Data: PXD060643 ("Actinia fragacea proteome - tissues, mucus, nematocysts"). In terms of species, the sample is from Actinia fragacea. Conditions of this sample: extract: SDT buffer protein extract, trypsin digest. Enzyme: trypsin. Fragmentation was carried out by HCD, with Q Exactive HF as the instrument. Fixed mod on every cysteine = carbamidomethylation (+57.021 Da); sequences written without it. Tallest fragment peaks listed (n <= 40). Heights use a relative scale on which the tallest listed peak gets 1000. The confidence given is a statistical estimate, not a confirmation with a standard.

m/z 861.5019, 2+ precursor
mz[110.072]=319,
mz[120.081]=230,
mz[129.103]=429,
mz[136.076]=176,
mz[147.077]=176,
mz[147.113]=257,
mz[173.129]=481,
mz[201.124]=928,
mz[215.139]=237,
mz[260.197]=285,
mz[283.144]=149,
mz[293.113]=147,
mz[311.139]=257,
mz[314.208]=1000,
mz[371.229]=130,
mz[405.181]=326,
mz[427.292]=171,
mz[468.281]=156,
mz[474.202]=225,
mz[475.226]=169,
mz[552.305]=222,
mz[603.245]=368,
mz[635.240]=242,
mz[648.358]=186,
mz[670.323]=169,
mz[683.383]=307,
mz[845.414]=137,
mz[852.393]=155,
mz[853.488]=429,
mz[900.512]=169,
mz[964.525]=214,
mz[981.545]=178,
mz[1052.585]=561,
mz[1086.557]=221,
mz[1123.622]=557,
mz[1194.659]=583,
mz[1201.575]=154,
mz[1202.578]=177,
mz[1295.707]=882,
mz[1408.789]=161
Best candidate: TVLITAAAQGIGHASAIK (near certain, 99%)
Molecular formula: C76H132N22O23
Theoretical neutral mass: 1720.9836 Da
Bond coverage: 11 of 17
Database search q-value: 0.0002
Protein match: Dehydrogenase/reductase SDR family member 6 (LOC116290964, A0A6P8HG57)
Residues whose order the peaks leave open: T1-V2, G10-I11, G12-A16
Fragment ions: immonium H (110.072) | y1-H2O (129.103) | y1 (147.113) | a2 (173.129) | b2 (201.124) | int IT (215.139) | y2 (260.197) | b3 (314.208) | b4 (427.292) | y14^2 (648.358) | y7 (683.383) | y9 (853.488) | y10-NH3 (964.525) | y10 (981.545) | y11 (1052.585) | y12 (1123.622) | y13 (1194.659) | y14 (1295.707) | y15 (1408.789)